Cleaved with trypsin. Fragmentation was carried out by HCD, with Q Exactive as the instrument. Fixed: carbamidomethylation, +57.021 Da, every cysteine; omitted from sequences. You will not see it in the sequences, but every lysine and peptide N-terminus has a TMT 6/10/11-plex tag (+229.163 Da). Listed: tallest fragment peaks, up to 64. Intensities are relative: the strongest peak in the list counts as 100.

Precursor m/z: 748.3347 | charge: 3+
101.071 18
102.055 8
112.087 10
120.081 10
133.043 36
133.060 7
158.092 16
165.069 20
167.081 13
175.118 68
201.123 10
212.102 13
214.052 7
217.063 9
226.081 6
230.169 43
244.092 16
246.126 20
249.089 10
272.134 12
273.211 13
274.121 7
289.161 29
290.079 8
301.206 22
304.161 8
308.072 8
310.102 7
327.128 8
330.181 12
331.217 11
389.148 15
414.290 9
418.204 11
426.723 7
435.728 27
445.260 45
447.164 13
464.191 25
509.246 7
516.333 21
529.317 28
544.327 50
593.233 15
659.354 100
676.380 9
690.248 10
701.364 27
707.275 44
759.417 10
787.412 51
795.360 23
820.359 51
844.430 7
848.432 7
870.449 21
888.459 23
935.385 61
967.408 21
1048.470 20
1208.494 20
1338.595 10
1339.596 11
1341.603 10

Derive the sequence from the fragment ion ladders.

Precursor: m/z 748.3347; charge: 3+; neutral mass: 2241.982 Da.

y series | from C-terminus | start H2O + H+ (19.018):
y1 175.118: +156.100 = R
y2 304.161: +129.043 = E
y3 464.191: +160.030 = C(+57.02)
y4 593.233: +129.042 = E
y5 707.275: +114.042 = N
y6 820.359: +113.084 = L/I
y7 935.385: +115.026 = D
y8 1048.470: +113.085 = L/I
y9 1208.494: +160.024 = C(+57.02)
Beyond the last y ion, up to the whole peptide (MH+): 1034.50 = a gap, not read here

Take a proton (1.007) as the start and read the b series from the N-terminus:
b1 331.217: +330.210 = T with the terminal +229.16
b2 445.260: +114.043 = N
b3 544.327: +99.067 = V
b4 659.354: +115.027 = D
b5 787.412: +128.058 = Q
b6 888.459: +101.047 = T

The complement of y 1208.494 lies 147.04 from b 888.459: M(+15.99)

TNVDQTM(+15.99)CLDINECER matches; calculated mass 2241.987 Da. Caveat: nothing in these steps tells L from I.

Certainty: 99%
Fragment assignments:
m/z 175.118: y1 +R
m/z 304.161: y2 +E
m/z 464.191: y3 +C
m/z 593.233: y4 +E
m/z 707.275: y5 +N
m/z 820.359: y6 +I
m/z 935.385: y7 +D
m/z 1048.470: y8 +L
m/z 1208.494: y9 +C
m/z 331.217: b1 +T
m/z 445.260: b2 +N
m/z 544.327: b3 +V
m/z 659.354: b4 +D
m/z 787.412: b5 +Q
m/z 888.459: b6 +T
m/z 158.092: y1-NH3
m/z 447.164: y3-NH3
m/z 690.248: y5-NH3
m/z 870.449: b6-H2O
m/z 516.333: a3
m/z 759.417: a5
m/z 244.092: int. DQ
m/z 246.126: int. CL-CO
m/z 249.089: int. TM(+15.99)
m/z 274.121: int. CL
m/z 290.079: int. EC
m/z 308.072: int. M(+15.99)C
m/z 389.148: int. CLD
m/z 101.071: imm. Q
m/z 102.055: imm. E
m/z 112.087: imm. R-NH3
m/z 133.043: imm. C(cam)
m/z 230.169: tag ion
Likely interfering peptide: ALDGDFTEENR (2+), giving y2 289.161, b2 414.290, y3 418.204, b3 529.317, b5 701.364, y6 795.360, b6 848.432, y8 967.408